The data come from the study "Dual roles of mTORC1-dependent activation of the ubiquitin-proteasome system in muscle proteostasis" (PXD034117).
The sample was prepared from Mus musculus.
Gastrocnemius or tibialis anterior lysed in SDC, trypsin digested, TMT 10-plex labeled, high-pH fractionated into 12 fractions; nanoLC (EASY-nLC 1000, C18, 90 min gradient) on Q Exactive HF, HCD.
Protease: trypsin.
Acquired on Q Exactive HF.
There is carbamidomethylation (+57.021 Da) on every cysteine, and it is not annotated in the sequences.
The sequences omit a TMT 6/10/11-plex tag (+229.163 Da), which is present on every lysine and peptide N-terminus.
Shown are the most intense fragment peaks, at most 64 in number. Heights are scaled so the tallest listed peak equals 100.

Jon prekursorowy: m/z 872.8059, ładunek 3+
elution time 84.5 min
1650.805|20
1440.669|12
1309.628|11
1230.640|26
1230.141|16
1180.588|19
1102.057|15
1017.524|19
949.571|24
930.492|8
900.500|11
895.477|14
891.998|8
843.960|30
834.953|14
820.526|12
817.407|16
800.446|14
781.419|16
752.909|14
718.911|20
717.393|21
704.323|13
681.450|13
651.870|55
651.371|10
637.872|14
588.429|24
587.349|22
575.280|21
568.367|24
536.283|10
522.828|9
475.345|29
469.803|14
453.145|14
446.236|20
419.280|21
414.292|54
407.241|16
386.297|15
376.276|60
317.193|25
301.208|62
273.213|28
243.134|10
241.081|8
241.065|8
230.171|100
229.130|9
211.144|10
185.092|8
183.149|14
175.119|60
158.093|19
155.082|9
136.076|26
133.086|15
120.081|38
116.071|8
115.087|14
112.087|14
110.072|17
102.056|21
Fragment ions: 175.119 y1 | 317.193 y3 | 446.236 y4 | 575.280 y5 | 704.323 y6 | 817.407 y7 | 930.492 y8 | 1017.524 y9 | 1180.588 y10 | 1309.628 y11 | 1440.669 y12 | 1650.805 y14 | 1102.057 y19++ | 301.208 b1 | 414.292 b2 | 568.367 b4 | 681.450 b5 | 419.280 b6++ | 718.911 b11++ | 800.446 b12++ | 843.960 b13++ | 900.500 b14++ | 158.093 y1-NH3 | 229.130 y2-NH3 | 820.526 b6-NH3 | 949.571 b7-NH3 | 834.953 b13-H2O++ | 273.213 a1 | 386.297 a2 | 155.082 internal PG | 183.149 internal LP-CO | 211.144 internal LP | 243.134 internal LE | 102.056 Imm-E | 112.087 Imm-R-NH3 | 136.076 Imm-Y | 230.171 cleaved tag
Interpretation: ALPGLREPLMEYSLLEEEAAR, confident
Chemical formula: C113[13C]4H191N28[15N]O36S
Theoretical neutral mass: 2615.3832 Da
Precursor error: +4.8 ppm
Intensity explained: 62%
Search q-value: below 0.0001
Organism: Mus musculus
Observed mass: 2615.396 Da